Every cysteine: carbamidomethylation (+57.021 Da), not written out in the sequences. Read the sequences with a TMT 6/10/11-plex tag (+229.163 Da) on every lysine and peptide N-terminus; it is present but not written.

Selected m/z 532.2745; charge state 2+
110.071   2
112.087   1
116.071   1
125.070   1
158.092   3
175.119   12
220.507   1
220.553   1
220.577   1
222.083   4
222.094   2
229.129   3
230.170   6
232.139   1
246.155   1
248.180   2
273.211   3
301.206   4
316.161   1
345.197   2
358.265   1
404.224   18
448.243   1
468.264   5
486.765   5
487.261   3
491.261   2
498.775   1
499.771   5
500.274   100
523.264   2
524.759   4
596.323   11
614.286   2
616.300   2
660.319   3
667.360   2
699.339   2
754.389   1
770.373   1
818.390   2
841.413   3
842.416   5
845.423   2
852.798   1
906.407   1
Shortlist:
1. AM[+15.9949]PDASAR: very strong, 99%
PTMs: oxidation on M2; Calculated monoisotopic mass: 1062.5331 Da; Precursor error: +1.3 ppm; Explained intensity: 75%; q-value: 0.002; Measured neutral mass: 1062.534 Da; Order not fixed by the main ion series: P3-D4, A5-S6
Identified fragments: Imm-R-NH3 at 112.087; y1-NH3 at 158.092; y1 at 175.119; y2-NH3 at 229.129; tag ion at 230.170; y2 at 246.155; a1 at 273.211; b1 at 301.206; y3-NH3 at 316.161; y4 at 404.224; b2 at 448.243; parent-CH4SO 2+ at 500.274; parent-H2O 2+ at 523.264; b4-CH4SO at 596.323; y6 at 616.300; b4 at 660.319; b5-CH4SO at 667.360; y7-CH4SO at 699.339; b6-CH4SO at 754.389; b6 at 818.390

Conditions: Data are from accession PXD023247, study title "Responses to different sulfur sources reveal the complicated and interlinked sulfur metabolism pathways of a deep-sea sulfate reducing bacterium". Derived from Oceanidesulfovibrio marinus. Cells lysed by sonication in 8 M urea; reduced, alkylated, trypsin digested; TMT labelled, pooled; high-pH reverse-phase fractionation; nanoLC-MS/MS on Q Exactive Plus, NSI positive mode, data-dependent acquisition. Proteolytic enzyme: trypsin. The spectra come from Q Exactive Plus, and fragmentation was by HCD.